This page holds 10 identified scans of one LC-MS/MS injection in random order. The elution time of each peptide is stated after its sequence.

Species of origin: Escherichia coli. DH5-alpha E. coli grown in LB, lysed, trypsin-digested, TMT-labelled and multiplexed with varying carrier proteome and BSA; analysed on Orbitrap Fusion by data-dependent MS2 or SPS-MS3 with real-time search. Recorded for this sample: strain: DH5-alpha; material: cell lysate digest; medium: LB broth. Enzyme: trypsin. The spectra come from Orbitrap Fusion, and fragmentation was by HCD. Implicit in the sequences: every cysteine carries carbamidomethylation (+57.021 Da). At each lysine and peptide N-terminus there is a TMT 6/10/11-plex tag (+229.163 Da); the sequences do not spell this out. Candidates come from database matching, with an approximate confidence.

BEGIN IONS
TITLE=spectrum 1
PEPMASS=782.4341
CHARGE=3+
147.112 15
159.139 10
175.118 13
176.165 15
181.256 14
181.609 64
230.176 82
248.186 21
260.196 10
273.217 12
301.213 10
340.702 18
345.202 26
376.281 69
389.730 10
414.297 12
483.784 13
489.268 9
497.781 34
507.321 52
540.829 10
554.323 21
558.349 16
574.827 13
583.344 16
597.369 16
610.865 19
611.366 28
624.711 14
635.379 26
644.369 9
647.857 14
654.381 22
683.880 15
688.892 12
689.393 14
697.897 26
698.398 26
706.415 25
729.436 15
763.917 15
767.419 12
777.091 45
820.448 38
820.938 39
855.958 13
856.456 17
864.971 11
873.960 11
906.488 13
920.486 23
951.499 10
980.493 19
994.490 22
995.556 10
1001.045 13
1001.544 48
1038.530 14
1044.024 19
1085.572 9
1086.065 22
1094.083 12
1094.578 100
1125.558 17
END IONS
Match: DVRPPAELISSMNAQMK
Probability correct: 99%
Assigned peaks:
340.702: b4-NH3++
345.202: b1+
376.281: y1+
489.268: b7-NH3++
497.781: b7++
507.321: y2+
554.323: b8++
583.344: b3-NH3+
610.865: b9++
611.366: b9++ isotope
635.379: y3+
654.381: b10++
688.892: b11-H2O++
689.393: y4-NH3+
697.897: b11++
698.398: b11++ isotope
706.415: y4+
855.958: b14++
856.456: b14++ isotope
951.499: y6+
1001.045: y16++
1038.530: y7+
1125.558: y8+
tR = 68.4 min

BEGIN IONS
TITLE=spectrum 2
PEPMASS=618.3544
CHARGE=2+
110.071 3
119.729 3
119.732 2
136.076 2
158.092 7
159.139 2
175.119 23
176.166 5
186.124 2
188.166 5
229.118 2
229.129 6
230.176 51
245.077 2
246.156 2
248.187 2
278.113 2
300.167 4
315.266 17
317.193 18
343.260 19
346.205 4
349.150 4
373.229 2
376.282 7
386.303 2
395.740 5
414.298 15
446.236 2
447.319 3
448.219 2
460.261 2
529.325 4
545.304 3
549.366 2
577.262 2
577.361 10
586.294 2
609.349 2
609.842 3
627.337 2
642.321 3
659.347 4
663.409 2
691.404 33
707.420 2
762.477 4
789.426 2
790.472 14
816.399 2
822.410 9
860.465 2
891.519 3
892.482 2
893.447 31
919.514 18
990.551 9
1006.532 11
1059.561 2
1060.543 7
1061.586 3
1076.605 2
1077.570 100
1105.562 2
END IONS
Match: IAYNVEAAR
Probability correct: 99%
Assigned peaks:
136.076: imm Y
158.092: y1-NH3+
175.119: y1+
229.118: int VE
229.129: y2-NH3+
246.156: y2+
278.113: int YN
300.167: y3-NH3+
315.266: a1+
317.193: y3+
343.260: b1+
349.150: int AYN
386.303: a2+
414.298: b2+
446.236: y4+
448.219: int AYNV
545.304: y5+
549.366: a3+
577.361: b3+
609.349: precursor-H2O++
609.842: precursor-NH3++
642.321: y6-NH3+
659.347: y6+
691.404: b4+
762.477: a5+
790.472: b5+
822.410: y7+
891.519: a6+
893.447: y8+
919.514: b6+
990.551: b7+
1061.586: b8+
tR = 9.1 min

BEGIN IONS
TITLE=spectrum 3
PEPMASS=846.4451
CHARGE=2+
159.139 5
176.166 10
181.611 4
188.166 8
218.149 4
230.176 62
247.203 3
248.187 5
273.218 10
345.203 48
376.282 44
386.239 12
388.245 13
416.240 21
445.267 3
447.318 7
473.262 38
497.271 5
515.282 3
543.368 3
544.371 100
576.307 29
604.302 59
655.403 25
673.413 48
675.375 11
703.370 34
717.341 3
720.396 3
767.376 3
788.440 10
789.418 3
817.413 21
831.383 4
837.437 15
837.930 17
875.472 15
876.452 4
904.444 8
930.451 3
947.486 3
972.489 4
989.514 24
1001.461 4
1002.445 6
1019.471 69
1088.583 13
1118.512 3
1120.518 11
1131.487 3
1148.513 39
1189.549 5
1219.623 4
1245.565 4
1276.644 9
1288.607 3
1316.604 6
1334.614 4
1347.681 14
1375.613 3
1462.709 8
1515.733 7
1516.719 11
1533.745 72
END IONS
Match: DAGMVNSDEPAK
Probability correct: 99%
Assigned peaks:
345.203: b1+
376.282: y1+
388.245: a2+
416.240: b2+
445.267: a3+
447.318: y2+
473.262: b3+
544.371: y3+
576.307: a4+
604.302: b4+
655.403: y4-H2O+
673.413: y4+
675.375: a5+
703.370: b5+
788.440: y5+
789.418: a6+
817.413: b6+
837.437: precursor-H2O++
837.930: precursor-NH3++
875.472: y6+
876.452: a7+
904.444: b7+
972.489: y7-NH3+
989.514: y7+
1001.461: b8-H2O+
1002.445: b8-NH3+
1019.471: b8+
1088.583: y8+
1120.518: a9+
1131.487: b9-NH3+
1148.513: b9+
1219.623: y9+
1245.565: b10+
1276.644: y10+
1288.607: a11+
1316.604: b11+
1347.681: y11+
tR = 6.6 min

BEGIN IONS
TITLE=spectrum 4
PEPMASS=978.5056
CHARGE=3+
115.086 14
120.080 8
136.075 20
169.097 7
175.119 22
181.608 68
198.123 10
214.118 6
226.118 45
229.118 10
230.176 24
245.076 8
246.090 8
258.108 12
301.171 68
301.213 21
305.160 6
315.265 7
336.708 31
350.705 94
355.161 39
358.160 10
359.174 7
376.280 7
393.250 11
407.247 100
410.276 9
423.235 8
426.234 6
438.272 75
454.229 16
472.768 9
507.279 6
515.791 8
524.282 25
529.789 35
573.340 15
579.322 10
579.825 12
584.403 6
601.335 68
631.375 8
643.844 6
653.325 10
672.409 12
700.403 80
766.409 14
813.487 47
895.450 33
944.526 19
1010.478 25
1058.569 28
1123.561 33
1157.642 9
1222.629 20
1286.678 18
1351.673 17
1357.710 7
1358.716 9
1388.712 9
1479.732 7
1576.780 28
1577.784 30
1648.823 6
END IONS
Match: AHYVLMNVEAPQEVIDELETTFR
Probability correct: 99%
Assigned peaks:
120.080: imm F
136.075: imm Y
169.097: int AP
175.119: y1+
198.123: int PQ-CO
214.118: int NV
226.118: int PQ
229.118: int VE
245.076: int DE
246.090: int MN
258.108: int QE
301.171: b3++
301.213: b1+
305.160: y2-NH3+
350.705: b4++
355.161: int PQE
358.160: int IDE
359.174: int LMN
407.247: b5++
410.276: a2+
423.235: y3+
438.272: b2+
454.229: int PQEV
472.768: b6++
524.282: y4+
529.789: b7++
573.340: a3+
579.322: b8++
579.825: b8++ isotope
601.335: b3+
643.844: b9++
653.325: y5+
672.409: a4+
700.403: b4+
766.409: y6+
813.487: b5+
895.450: y7+
944.526: b6+
1010.478: y8+
1058.569: b7+
1123.561: y9+
1157.642: b8+
1222.629: y10+
1286.678: b9+
1351.673: y11+
1357.710: b10+
1358.716: b10+ isotope
1479.732: y12+
1576.780: y13+
1577.784: y13+ isotope
tR = 87.4 min

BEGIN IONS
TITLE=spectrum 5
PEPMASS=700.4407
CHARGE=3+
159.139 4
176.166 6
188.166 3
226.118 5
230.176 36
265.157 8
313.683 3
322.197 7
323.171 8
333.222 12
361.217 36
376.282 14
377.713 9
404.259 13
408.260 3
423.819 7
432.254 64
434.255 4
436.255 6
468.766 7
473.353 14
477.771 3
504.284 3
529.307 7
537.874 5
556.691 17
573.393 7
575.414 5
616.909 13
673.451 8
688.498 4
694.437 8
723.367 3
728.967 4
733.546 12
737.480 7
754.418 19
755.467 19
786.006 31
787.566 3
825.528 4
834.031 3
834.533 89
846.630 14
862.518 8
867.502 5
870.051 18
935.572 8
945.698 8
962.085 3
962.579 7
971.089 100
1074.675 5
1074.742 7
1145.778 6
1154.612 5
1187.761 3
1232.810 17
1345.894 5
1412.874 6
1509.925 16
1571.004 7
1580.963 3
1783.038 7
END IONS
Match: MAPPQISAEVLKK
Probability correct: 99%
Assigned peaks:
333.222: a1+
361.217: b1+
376.282: y1+
404.259: a2+
423.819: y3++
432.254: b2+
473.353: y4++
529.307: b3+
537.874: y5++
556.691: y11+++
573.393: y6++
616.909: y7++
673.451: y8++
694.437: precursor-H2O+++
728.967: y9-NH3++
733.546: y2+
737.480: y9++
754.418: b5+
786.006: y10++
825.528: y11-H2O++
834.533: y11++
846.630: y3+
862.518: b12++
867.502: b6+
870.051: y12++
945.698: y4+
1074.742: y5+
1145.778: y6+
1154.612: b9+
1232.810: y7+
1345.894: y8+
1571.004: y10+
tR = 64.6 min

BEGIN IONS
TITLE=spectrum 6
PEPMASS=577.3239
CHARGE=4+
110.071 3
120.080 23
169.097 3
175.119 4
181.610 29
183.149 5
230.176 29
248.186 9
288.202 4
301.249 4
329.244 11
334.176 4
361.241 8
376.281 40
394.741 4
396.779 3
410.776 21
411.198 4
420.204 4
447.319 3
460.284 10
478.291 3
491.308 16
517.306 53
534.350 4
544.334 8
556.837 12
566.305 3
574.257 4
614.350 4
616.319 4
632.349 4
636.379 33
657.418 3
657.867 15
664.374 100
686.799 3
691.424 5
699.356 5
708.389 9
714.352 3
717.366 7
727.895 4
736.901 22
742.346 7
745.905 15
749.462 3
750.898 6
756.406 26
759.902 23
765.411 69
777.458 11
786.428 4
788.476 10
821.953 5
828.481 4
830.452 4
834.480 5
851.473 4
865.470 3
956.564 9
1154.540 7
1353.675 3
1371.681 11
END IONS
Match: VMGFIGGTSDRPAPISDK
Probability correct: 99%
Assigned peaks:
120.080: imm F
169.097: int PA
301.249: a1+
329.244: b1+
376.281: y1+
394.741: y5++
460.284: b2+
491.308: y2+
517.306: b3+
556.837: y8++
614.350: y9++
636.379: a4+
657.867: y10++
664.374: b4+
691.424: y4+
708.389: y11++
727.895: y12-H2O++
736.901: y12++
749.462: a5+
750.898: b13-H2O++
756.406: y13-H2O++
759.902: b13++
765.411: y13++
777.458: b5+
788.476: y5+
821.953: y14++
834.480: b6+
956.564: y7+
tR = 51.7 min

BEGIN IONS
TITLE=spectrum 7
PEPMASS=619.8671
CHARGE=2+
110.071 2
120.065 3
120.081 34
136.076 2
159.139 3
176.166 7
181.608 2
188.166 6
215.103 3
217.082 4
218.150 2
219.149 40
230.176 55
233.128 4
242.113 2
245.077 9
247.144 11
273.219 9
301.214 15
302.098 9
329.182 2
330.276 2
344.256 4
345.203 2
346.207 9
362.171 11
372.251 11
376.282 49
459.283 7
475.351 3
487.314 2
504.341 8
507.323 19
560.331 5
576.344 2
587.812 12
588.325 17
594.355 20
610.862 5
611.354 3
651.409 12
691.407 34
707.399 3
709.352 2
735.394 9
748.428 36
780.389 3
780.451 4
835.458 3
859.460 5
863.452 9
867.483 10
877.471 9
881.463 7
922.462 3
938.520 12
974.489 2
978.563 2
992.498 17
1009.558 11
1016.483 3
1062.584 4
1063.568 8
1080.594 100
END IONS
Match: AASEFQK
Probability correct: 99%
Assigned peaks:
120.081: imm F
273.219: a1+
301.214: b1+
344.256: a2+
372.251: b2+
376.282: y1+
459.283: b3+
487.314: y2-NH3+
504.341: y2+
560.331: a4+
588.325: b4+
610.862: precursor-H2O++
611.354: precursor-NH3++
651.409: y3+
707.399: a5+
735.394: b5+
780.451: y4+
835.458: a6+
863.452: b6+
867.483: y5+
938.520: y6+
tR = 6.8 min

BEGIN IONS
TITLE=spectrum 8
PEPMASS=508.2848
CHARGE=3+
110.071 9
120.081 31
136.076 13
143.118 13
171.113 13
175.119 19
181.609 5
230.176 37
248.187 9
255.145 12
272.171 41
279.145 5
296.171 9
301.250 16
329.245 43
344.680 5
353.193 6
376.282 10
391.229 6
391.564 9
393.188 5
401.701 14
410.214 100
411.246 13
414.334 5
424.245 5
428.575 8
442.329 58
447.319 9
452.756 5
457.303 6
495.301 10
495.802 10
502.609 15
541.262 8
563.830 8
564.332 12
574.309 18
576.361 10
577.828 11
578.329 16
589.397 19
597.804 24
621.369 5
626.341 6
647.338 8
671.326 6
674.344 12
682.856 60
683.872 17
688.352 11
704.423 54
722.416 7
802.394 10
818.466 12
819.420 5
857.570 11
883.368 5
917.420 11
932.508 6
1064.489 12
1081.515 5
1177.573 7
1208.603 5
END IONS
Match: VIFDNNYRPR
Probability correct: 99%
Assigned peaks:
120.081: imm F
136.076: imm Y
175.119: y1+
255.145: y2-NH3+
272.171: y2+
296.171: y4++
344.680: y5-NH3++
353.193: y5++
401.701: y6-NH3++
410.214: y6++
411.246: y3-NH3+
502.609: precursor-NH3+++
541.262: y8++
574.309: y4-NH3+
589.397: b3+
597.804: y9++
626.341: b8++
688.352: y5-NH3+
704.423: b4+
802.394: y6-NH3+
818.466: b5+
819.420: y6+
917.420: y7-NH3+
932.508: b6+
1064.489: y8-NH3+
1081.515: y8+
1177.573: y9-NH3+
tR = 11.1 min

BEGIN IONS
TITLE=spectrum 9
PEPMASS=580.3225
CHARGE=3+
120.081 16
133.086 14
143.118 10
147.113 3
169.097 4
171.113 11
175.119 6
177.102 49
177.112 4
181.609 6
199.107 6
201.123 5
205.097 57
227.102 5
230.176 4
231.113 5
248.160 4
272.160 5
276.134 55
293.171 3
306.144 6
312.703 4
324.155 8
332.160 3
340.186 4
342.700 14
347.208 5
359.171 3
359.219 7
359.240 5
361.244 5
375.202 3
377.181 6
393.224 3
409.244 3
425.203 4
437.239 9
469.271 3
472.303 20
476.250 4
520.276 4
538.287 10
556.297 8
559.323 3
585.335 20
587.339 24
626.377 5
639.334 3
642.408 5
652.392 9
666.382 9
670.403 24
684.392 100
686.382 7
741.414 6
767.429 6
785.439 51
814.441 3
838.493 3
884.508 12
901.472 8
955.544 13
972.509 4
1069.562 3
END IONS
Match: ELPTPASQTPEALR
Probability correct: 99%
Assigned peaks:
175.119: y1+
293.171: y5++
359.240: y3+
585.335: y5+
652.392: b4-H2O+
670.403: b4+
686.382: y6+
814.441: y7+
838.493: b6+
901.472: y8+
972.509: y9+
1069.562: y10+
tR = 18.9 min

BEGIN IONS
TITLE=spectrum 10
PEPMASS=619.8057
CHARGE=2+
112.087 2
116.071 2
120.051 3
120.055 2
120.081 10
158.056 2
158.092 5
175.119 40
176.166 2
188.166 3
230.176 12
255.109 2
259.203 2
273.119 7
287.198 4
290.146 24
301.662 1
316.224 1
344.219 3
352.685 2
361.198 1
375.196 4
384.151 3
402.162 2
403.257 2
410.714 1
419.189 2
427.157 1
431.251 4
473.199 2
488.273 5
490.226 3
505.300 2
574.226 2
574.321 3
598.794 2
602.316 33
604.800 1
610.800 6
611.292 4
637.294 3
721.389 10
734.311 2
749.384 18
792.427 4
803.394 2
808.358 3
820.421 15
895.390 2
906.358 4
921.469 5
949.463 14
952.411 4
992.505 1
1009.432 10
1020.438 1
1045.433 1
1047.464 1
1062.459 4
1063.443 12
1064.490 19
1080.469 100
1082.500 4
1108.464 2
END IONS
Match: GGSGNFAEDR
Probability correct: 99%
Assigned peaks:
112.087: imm R-NH3
120.081: imm F
158.092: y1-NH3+
175.119: y1+
273.119: y2-NH3+
290.146: y2+
316.224: a2+
344.219: b2+
402.162: y3-NH3+
403.257: a3+
419.189: y3+
431.251: b3+
473.199: y4-NH3+
488.273: b4+
490.226: y4+
602.316: b5+
610.800: precursor-H2O++
611.292: precursor-NH3++
637.294: y5+
721.389: a6+
734.311: y6-NH3+
749.384: b6+
792.427: a7+
803.394: b7-NH3+
808.358: y7+
820.421: b7+
895.390: y8+
921.469: a8+
949.463: b8+
952.411: y9+
1047.464: b9-NH3+
1064.490: b9+
tR = 4.5 min